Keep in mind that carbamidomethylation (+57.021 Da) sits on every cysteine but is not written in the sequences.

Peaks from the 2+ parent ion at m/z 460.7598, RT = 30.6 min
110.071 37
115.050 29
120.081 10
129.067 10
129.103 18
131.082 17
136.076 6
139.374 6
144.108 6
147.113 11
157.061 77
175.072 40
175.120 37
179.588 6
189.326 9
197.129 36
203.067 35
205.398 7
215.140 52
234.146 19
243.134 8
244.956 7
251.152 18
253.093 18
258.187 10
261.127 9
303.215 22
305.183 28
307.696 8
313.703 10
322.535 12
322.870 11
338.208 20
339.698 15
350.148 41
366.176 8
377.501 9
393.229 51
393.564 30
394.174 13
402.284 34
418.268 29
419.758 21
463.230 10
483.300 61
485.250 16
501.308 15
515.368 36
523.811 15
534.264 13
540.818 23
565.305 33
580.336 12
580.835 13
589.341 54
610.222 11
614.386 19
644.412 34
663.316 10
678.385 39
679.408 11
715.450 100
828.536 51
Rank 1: EILM[+15.9949]IASK
Reliability: very high
Modified residues: oxidation on M4 | Theoretical neutral mass: 919.5049 Da | Error: +0.2 ppm | Share of listed intensity explained: 22% | Bond coverage: 6 of 7 | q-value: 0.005 | Source protein: Protein SPT2 homolog (SPTY2D1, Q68D10) | Protein positions: 5-12 | Neutral mass: 919.505 Da | Residues the ladder does not order: E1-I2
Fragment assignments: 129.103 = y1-H2O | 147.113 = y1 | 215.140 = a2 | 234.146 = y2 | 243.134 = b2 | 305.183 = y3 | 307.696 = y6-CH4SO^2 | 338.208 = b3-H2O | 339.698 = y6^2 | 418.268 = y4 | 485.250 = b4-H2O | 501.308 = y5-CH4SO | 565.305 = y5 | 614.386 = y6-CH4SO | 678.385 = y6

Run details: The biological source of the sample is Homo sapiens. Experimental condition: strain: RPMI8226; material: myeloma cell line immunoprecipitate; genotype: transfected with HA-EZH2 plasmid; treatment: anti-HA immunoprecipitation (bait HA-EZH2); extract: anti-HA immunoprecipitate, SDS-PAGE gel band, trypsin digest. Enzymatic digestion was performed using trypsin. Instrument = LTQ Orbitrap; fragmentation = HCD.